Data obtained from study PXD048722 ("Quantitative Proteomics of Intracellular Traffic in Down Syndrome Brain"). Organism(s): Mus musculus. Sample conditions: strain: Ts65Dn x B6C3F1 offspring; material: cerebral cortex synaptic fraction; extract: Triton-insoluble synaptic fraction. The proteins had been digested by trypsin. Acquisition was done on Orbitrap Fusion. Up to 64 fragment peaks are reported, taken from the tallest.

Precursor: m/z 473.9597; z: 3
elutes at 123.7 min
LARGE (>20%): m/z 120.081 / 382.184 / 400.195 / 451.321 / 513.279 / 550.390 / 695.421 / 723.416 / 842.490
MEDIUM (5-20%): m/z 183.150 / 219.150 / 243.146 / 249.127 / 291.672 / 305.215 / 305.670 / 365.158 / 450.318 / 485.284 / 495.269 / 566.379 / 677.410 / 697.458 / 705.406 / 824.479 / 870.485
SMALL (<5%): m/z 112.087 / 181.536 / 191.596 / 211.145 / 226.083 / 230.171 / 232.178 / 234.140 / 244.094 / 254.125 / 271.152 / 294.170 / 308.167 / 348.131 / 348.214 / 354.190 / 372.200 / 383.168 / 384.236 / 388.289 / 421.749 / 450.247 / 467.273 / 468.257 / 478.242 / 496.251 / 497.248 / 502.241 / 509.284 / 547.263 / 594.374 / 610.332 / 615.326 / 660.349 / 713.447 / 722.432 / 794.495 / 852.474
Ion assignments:
- R-17 immonium, 112.087
- F immonium, 120.081
- internal LP-28, 183.150
- b3-18(2+), 191.596
- internal LP, 211.145
- b2-18, 226.083
- b2, 244.094
- internal NR, 271.152
- intact tag, 305.215
- b5(2+), 305.670
- a3, 372.200
- b3-18, 382.184
- b3-17, 383.168
- internal NRL, 384.236
- b3, 400.195
- y1, 451.321
- b8(2+), 485.284
- b4-18, 495.269
- b4-17, 496.251
- b4, 513.279
- y2, 550.390
- b5, 610.332
- a6, 695.421
- y3, 697.458
- b6-18, 705.406
- b6, 723.416
- a7, 842.490
- b7-18, 852.474
- b7, 870.485
Peptide call: ENRLPLFVK[+304.2071] 99%
Mods: a TMTpro tag on K9; Backbone bonds with an ion: 7 of 8; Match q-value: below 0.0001; Source protein: Ankyrin-2 (Ank2, Q8C8R3)